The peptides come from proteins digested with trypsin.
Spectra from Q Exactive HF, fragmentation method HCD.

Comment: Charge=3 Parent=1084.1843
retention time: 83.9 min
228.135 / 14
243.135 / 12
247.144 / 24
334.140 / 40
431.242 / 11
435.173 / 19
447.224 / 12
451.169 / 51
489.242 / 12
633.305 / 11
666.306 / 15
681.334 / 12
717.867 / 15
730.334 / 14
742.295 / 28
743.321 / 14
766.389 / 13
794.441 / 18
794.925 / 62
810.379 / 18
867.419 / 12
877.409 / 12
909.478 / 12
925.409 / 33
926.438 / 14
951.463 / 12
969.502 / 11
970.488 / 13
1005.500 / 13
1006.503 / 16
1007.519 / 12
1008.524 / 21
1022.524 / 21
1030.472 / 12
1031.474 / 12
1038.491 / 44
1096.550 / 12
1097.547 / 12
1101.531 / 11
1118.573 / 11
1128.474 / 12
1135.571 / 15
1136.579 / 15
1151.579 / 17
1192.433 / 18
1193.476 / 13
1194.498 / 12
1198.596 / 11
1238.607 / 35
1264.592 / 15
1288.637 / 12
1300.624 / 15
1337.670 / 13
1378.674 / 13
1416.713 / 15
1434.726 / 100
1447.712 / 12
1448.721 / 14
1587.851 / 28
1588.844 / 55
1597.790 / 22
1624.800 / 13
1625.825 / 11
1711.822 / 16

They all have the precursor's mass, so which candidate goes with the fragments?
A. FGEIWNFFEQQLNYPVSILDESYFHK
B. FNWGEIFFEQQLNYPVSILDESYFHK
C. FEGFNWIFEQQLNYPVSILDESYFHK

(A)

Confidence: almost certain
Peak identities:
431.24 → y3 +FHK
681.33 → y5 +SY
810.38 → y6 +E
925.41 → y7 +D
1038.49 → y8 +L
1151.58 → y9 +I
1238.61 → y10 +S
1337.67 → y11 +V
1434.73 → y12 +P
717.87 → y12(2+)
1597.79 → y13 +Y
1711.82 → y14 +N
334.14 → b3 +FGE
447.22 → b4 +I
633.31 → b5 +W
1416.71 → y12-H2O
1096.55 → y18-H2O(2+)
1300.62 → y21-H2O(2+)